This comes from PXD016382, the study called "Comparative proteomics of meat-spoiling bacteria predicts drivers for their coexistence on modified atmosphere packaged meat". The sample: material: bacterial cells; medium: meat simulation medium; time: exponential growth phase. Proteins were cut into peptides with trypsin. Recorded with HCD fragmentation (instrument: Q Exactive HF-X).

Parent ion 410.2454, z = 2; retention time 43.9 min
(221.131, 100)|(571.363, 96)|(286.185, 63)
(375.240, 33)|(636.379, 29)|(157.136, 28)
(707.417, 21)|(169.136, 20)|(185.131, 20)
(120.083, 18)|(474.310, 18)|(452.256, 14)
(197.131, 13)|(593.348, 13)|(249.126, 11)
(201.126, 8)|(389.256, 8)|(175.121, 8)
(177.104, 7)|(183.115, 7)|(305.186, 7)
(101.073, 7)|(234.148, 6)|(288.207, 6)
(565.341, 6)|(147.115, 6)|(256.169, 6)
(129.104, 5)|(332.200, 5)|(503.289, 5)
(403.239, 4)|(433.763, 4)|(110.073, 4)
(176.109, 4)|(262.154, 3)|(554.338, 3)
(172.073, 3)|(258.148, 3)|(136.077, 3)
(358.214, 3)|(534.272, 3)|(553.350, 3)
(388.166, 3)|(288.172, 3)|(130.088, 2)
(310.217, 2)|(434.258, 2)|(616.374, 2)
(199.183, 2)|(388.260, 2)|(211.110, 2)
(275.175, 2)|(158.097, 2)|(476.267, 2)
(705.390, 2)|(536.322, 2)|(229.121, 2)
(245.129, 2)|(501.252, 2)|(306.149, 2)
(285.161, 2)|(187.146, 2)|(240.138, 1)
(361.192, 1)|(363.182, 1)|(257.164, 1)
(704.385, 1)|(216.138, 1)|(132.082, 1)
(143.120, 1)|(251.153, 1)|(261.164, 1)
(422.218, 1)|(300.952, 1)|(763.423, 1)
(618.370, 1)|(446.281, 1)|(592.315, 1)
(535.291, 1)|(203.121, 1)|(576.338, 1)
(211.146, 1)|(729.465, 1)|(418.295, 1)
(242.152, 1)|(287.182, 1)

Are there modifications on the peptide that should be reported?
None.

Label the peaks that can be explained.
120.08 = imm(F) | 158.10 = y1-NH3 | 169.14 = internal PV-CO | 175.12 = y1 | 183.12 = internal LS-H2O | 197.13 = internal PV | 201.13 = internal LS | 221.13 = a2 | 245.13 = y2-NH3 | 249.13 = b2 | 262.15 = y2 | 286.19 = y5++ | 310.22 = internal PVL | 358.21 = y3-NH3 | 375.24 = y3 | 474.31 = y4 | 553.35 = y5-H2O | 554.34 = y5-NH3 | 571.36 = y5

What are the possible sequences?
TFPVLSR (confidence 0.95)
Looks chimeric with: LAAIFASK/2 at m/z 410.76, with 147.12 = y1 | 185.13 = b2 | 234.15 = y2 | 256.17 = b3 | 305.19 = y3 | 452.26 = y4 | 565.34 = y5 | 636.38 = y6 | 707.42 = y7